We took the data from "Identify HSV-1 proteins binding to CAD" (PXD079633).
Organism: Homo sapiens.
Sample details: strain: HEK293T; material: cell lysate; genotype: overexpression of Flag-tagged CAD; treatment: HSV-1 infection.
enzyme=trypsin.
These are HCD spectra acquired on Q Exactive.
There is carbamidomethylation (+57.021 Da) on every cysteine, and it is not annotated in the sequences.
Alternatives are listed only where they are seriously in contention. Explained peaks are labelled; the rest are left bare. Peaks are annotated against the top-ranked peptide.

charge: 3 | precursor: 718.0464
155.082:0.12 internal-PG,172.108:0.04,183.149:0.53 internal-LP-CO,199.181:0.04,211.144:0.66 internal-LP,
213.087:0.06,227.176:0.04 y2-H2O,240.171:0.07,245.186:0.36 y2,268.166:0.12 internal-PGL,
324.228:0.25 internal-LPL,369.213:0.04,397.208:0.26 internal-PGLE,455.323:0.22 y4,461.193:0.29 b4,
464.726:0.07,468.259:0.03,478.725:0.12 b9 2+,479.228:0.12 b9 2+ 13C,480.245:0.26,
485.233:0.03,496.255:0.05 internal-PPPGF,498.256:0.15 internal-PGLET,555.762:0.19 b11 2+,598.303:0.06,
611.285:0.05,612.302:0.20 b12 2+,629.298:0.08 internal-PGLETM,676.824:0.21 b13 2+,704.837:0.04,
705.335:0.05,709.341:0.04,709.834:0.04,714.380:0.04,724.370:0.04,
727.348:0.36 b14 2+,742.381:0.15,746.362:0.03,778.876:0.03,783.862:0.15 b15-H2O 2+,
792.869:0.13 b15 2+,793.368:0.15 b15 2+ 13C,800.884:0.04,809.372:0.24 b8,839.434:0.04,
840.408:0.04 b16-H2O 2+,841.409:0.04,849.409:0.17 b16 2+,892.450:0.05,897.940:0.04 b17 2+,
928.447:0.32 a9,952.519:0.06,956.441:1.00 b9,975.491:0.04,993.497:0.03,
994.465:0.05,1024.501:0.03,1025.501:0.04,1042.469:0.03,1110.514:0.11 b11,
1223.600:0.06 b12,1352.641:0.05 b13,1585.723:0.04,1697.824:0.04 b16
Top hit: CGSRPPPGFPGLETMLPLLL
Assignment confidence: 99%
Modified residues: only the fixed ones | Elemental formula: C98H158N24O26S2 | Calculated mass: 2151.1221 Da | Precursor error: -2.2 ppm | Explained intensity: 80% | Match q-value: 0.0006 | Source protein: Multifunctional protein CAD (CAD, P27708) | Location: 1696-1715 | Taxon: Homo sapiens | Precursor neutral mass: 2151.117 Da | Specificity: one end was not made by the enzyme